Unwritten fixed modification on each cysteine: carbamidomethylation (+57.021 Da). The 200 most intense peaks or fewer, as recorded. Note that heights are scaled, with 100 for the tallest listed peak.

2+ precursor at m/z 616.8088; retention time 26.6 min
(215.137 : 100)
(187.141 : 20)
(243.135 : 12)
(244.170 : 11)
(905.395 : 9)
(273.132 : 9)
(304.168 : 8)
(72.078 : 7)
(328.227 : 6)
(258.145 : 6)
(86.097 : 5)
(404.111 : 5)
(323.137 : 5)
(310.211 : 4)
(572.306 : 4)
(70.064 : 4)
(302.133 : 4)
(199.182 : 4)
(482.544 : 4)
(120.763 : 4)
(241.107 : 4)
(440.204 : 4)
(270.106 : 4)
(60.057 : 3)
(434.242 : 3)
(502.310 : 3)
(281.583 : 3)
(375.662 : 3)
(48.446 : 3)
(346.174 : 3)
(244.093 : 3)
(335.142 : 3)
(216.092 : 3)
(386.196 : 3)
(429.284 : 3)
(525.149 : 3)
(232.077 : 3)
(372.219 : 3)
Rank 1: TLIEQTNEER
How sure: 90%
Molecular formula: C50H85N15O21; Theoretical neutral mass: 1231.6044 Da; Precursor error: -1.1 ppm; Bond coverage: 3 of 9; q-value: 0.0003; Order taken from the database: T1-L2, E4-E8, E9-R10
Fragment matches: imm L/I = 86.097; a2 = 187.141; b2 = 215.137; internal IE = 243.135; internal NE = 244.093; y2 = 304.168; b3-H2O = 310.211; b3 = 328.227; y7 = 905.395

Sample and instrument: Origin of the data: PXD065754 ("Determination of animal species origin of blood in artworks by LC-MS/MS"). Digestion was done with trypsin. The experiment used timsTOF HT as its mass spectrometer.